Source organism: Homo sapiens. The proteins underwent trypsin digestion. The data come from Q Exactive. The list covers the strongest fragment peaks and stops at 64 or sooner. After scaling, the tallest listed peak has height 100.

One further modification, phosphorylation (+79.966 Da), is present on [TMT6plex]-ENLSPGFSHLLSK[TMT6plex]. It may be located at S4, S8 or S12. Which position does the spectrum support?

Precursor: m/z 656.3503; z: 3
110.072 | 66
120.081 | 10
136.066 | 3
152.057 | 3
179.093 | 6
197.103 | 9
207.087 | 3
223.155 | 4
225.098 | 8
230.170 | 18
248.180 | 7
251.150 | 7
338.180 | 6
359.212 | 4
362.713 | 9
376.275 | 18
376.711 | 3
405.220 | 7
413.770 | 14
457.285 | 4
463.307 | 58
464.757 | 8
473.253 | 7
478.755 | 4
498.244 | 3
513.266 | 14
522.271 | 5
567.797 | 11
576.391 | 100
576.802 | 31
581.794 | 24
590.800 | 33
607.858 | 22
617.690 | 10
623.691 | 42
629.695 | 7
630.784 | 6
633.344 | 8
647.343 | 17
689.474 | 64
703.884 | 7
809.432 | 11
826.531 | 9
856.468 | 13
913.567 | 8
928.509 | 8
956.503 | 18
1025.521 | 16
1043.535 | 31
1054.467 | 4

The observation of y6++ at 457.285, y9++ at 607.858 and y6 at 913.567 is consistent with S4 and inconsistent with S8. When tested against y2 at 463.307, y3 at 576.391 and y4 at 689.474, the placement at S4 holds and the placement at S12 does not. S4 is the modified position, so the peptide reads [TMT6plex]-ENLS[Phospho]PGFSHLLSK[TMT6plex].

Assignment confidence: 99%
Explained peaks:
- 110.072: imm H
- 120.081: imm F
- 197.103: int. SH-CO
- 207.087: int. SH-H2O
- 223.155: int. HL-CO
- 225.098: int. SH
- 230.170: cleaved tag
- 251.150: int. HL
- 338.180: int. SHL
- 359.212: b1
- 376.275: y1
- 413.770: y5++
- 457.285: y6++
- 463.307: y2
- 473.253: b2
- 576.391: y3
- 590.800: b9-H3PO4++
- 607.858: y9++
- 623.691: prec-H3PO4+++
- 630.784: b9-H2O++
- 647.343: b10-H3PO4++
- 689.474: y4
- 703.884: b11-H3PO4++
- 809.432: b6-H3PO4
- 826.531: y5
- 913.567: y6
- 956.503: b7-H3PO4
- 1043.535: b8-H3PO4